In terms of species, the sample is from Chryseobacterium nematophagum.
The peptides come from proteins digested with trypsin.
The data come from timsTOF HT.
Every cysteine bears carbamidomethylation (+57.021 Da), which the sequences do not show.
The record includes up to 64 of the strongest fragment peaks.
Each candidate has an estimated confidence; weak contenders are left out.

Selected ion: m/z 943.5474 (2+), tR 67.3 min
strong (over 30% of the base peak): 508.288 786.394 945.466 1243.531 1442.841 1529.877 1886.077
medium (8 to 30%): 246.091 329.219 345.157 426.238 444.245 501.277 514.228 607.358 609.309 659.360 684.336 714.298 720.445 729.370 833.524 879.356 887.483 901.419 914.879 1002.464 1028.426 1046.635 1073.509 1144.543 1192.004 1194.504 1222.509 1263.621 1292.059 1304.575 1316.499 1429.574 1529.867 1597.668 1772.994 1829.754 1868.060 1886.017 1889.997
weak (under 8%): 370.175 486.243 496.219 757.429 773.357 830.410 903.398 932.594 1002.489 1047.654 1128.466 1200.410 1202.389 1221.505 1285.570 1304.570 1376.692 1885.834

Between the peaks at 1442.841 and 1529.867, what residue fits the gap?
Subtraction gives 87.026, which matches the residue mass of serine (S) (87.032).

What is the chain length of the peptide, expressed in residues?
Its length is 18 residues.

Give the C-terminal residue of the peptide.
Residue: arginine (R).

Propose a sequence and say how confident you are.
#1 ISGVSPADINVLLVYLGR (confidence 99%)

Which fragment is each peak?
426.238 is b(5)-H2O, 444.245 is b(5), 508.288 is y(4), 607.358 is y(5), 720.445 is y(6), 833.524 is y(7), 932.594 is y(8), 1046.635 is y(9), 1442.841 is y(13), 1529.867 is y(14), 1772.994 is y(17), 1886.077 is parent

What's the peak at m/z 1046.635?
The peak at m/z 1046.635 belongs to y(9), i.e. the last 9 residues (NVLLVYLGR), charge 1+.